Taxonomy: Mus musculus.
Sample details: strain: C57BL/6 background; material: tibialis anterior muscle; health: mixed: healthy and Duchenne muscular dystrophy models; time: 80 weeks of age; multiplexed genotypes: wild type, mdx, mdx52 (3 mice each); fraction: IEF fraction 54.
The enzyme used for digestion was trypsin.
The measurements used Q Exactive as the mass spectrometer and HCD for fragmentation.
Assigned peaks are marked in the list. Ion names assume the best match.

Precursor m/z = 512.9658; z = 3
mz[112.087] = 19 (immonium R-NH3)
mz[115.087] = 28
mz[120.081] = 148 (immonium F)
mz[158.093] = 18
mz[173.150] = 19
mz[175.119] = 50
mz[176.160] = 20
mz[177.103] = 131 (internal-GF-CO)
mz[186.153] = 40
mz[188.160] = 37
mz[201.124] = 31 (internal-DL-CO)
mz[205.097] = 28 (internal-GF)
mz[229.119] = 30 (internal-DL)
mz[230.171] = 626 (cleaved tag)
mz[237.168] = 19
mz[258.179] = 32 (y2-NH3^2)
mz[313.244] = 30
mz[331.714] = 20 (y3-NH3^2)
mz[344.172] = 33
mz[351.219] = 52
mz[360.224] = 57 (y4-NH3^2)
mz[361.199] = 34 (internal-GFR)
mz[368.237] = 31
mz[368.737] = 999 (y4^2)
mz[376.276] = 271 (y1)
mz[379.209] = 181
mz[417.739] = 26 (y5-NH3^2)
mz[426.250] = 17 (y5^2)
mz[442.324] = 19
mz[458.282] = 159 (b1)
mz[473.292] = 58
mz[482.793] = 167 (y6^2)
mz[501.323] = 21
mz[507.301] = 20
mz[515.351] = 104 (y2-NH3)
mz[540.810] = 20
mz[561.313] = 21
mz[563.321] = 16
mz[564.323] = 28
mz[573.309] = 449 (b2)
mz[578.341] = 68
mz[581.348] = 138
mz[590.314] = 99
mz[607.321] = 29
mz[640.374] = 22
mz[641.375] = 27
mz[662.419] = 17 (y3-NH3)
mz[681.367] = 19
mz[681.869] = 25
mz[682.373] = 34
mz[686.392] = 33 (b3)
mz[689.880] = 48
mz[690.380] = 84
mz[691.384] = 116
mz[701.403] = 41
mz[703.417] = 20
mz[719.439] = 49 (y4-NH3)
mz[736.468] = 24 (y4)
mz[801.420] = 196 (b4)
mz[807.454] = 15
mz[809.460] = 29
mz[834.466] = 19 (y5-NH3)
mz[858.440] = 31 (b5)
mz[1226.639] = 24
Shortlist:
1) (+229.16)-K(+100.02)DLDGFRK(+229.16), probability 0.90
Formula: C63[13C]8H115N15[15N]2O20; Explained intensity: 70%; Bonds covered: 6 of 7; Protein match: UTP--glucose-1-phosphate uridylyltransferase (Ugp2, Q91ZJ5); Residues: 53-60; Taxon: Mus musculus